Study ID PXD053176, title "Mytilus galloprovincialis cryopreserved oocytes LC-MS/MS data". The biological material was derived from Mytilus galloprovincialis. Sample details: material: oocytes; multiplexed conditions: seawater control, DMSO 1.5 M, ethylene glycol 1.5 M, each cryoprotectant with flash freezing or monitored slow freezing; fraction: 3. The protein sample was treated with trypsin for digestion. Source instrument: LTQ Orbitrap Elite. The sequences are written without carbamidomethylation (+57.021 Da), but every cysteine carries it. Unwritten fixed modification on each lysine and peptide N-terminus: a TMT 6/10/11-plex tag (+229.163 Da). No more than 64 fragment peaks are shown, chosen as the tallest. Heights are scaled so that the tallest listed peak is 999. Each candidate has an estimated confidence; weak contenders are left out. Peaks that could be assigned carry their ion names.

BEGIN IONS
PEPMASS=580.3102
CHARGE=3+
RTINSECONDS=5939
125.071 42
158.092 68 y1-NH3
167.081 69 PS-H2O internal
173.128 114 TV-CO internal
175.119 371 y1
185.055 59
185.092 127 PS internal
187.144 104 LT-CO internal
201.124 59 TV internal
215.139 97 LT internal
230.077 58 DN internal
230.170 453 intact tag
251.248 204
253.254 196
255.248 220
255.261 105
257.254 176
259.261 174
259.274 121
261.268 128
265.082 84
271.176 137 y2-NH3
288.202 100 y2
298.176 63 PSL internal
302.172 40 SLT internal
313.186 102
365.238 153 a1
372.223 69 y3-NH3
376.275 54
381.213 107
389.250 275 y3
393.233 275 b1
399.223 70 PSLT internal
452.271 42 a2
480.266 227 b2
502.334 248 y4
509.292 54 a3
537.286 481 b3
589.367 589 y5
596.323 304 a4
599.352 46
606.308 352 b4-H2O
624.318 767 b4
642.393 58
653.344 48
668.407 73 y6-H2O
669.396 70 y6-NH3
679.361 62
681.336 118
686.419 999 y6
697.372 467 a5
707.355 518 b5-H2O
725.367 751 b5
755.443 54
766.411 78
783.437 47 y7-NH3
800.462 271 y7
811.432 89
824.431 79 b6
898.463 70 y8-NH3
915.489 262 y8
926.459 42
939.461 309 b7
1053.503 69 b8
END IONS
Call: YSGSTVDNPSLTIR
Reliability: 99%
Mods: only the fixed ones
Formula: C72[13C]4H124N19[15N]O26
Precursor mass error: -0.7 ppm
Explained intensity: 80%
Residues the ladder does not order: none